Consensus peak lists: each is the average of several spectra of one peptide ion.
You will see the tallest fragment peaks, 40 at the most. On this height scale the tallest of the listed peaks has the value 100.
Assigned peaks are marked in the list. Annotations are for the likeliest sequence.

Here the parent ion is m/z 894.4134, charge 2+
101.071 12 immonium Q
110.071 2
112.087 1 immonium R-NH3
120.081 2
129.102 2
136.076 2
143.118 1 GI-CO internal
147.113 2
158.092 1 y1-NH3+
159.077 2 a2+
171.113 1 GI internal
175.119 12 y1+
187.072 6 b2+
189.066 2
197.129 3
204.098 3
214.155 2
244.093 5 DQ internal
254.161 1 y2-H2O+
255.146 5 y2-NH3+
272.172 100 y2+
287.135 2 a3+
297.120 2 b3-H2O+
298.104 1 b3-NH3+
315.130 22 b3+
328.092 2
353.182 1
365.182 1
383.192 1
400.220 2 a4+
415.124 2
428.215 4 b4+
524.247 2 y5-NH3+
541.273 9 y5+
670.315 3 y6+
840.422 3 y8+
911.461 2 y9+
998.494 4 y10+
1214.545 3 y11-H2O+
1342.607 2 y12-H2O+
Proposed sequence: ADQIQW(+47.98)SAGIEPGDPR (99%)
PTMs: trioxidation on W6; Calculated mass: 1786.8122 Da; Protein match: Isocitrate lyase (aceA, P0A9G6); Taxon: Escherichia coli; Stretches of unproven order: A1-D2, Q5-W6, G9-I10, P12-D14

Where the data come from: Sample source (organism): Escherichia coli. Acquired with HCD fragmentation.